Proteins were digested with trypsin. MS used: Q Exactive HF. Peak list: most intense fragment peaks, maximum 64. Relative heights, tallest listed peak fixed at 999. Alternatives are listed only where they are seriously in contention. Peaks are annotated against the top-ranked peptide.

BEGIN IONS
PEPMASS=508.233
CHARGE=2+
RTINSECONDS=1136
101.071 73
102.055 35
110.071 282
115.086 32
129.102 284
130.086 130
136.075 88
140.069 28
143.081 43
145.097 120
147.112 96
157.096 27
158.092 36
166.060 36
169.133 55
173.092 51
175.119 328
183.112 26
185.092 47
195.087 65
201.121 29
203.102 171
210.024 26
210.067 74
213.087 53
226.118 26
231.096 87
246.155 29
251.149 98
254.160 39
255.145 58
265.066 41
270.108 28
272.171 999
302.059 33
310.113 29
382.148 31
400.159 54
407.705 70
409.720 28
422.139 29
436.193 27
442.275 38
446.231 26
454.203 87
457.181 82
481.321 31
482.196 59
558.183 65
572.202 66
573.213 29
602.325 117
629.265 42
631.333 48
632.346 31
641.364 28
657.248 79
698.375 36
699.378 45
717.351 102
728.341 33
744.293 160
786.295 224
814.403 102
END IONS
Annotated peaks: y1 175.119, y2 272.171, y6 728.341, b2 173.092, b5 482.196, b6 629.265, b7 744.293, y1-NH3 158.092, y2-H2O 254.160, y2-NH3 255.145, b3-H2O 270.108, a2 145.097, a5 454.203, DP-CO internal 185.092, GH internal 195.087, DP internal 213.087, DGH internal 310.113, HFD internal 400.159, DGHF internal 457.181, H immonium 110.071
Possible identities:
1. TADGHFDPR, 0.99
Modifications: none; Chemical formula: C43H62N14O15; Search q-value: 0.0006